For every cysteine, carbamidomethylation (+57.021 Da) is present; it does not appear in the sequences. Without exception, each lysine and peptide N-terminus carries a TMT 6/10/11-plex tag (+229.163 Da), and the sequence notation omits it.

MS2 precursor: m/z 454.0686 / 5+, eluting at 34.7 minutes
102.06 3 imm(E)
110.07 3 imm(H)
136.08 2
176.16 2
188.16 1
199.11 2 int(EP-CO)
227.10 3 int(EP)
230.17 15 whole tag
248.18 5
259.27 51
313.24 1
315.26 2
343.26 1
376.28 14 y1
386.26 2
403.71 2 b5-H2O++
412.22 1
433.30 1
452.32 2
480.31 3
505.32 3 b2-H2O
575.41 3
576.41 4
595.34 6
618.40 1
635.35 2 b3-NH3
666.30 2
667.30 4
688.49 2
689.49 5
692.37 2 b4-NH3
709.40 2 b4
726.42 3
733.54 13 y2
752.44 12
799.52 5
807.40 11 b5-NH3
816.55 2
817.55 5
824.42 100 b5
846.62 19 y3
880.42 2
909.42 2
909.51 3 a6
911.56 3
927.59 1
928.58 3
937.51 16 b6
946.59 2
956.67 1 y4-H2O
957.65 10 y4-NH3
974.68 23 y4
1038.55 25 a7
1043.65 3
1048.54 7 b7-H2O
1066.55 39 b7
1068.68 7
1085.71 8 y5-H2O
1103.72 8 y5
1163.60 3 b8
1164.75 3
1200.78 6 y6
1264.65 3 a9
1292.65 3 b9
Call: HREGDLEPEQLKK - confident, 99%
Molecular formula: C91[13C]12H171N24[15N]3O29
Matched intensity: 69%
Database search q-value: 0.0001
Protein's organism: Bacillus subtilis
Observed mass: 2265.307 Da
Order taken from the database: H1-G4

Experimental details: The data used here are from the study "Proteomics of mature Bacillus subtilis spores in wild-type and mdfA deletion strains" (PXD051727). The sample is from Bacillus subtilis PY79. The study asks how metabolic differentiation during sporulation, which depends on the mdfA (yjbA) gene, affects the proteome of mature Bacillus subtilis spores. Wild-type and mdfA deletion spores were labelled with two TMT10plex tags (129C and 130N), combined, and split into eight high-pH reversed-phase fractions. Sample conditions: strain: PY79; material: mature spores; extract: high pH reversed-phase peptide fraction; fraction: 3. Digestion was done with trypsin. Tandem mass spectra were obtained on Orbitrap Fusion.